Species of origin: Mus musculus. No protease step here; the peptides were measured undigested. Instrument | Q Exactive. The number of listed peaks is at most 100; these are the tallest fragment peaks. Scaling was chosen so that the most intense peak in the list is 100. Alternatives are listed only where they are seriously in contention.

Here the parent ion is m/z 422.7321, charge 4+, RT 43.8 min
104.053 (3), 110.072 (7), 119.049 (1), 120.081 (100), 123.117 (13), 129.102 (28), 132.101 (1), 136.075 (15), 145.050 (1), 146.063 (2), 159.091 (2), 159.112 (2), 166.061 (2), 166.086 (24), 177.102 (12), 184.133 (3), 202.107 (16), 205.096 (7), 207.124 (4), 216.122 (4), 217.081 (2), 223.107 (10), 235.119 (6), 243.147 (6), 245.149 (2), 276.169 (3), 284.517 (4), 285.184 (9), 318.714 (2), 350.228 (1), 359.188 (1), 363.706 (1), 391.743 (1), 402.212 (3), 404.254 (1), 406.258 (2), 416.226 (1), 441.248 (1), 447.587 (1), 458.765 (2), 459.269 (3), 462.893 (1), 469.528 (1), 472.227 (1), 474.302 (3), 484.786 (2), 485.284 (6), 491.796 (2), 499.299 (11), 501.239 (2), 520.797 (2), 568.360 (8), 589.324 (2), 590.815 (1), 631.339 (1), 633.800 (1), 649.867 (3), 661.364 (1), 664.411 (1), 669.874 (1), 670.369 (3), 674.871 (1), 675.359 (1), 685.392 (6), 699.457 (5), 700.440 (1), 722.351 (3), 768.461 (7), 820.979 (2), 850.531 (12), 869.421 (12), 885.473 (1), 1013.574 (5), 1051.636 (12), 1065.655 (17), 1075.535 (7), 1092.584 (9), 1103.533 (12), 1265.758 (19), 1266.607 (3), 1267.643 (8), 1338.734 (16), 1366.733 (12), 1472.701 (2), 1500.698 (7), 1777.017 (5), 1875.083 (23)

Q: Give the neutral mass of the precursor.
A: By the relation M = (m/z − 1.00728) × 4, M is 1686.899 Da.

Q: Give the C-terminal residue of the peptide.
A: Phenylalanine, i.e. F.

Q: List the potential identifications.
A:
1. FKKFISDKDASVVGF [confident, 99%]

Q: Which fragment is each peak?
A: 120.081 = Imm-F, 166.086 = y1, 205.096 = y2-H2O, 223.107 = y2, 276.169 = b2, 590.815 = b10++, 664.411 = b5, 674.871 = b12-H2O++, 675.359 = b12-NH3++, 1338.734 = a12, 1366.733 = b12

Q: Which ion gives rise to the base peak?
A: m/z 120.081 is assigned as Imm-F, that is, the immonium ion of phenylalanine.

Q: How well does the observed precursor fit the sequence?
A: Computed m/z 422.7318, giving +0.7 ppm error.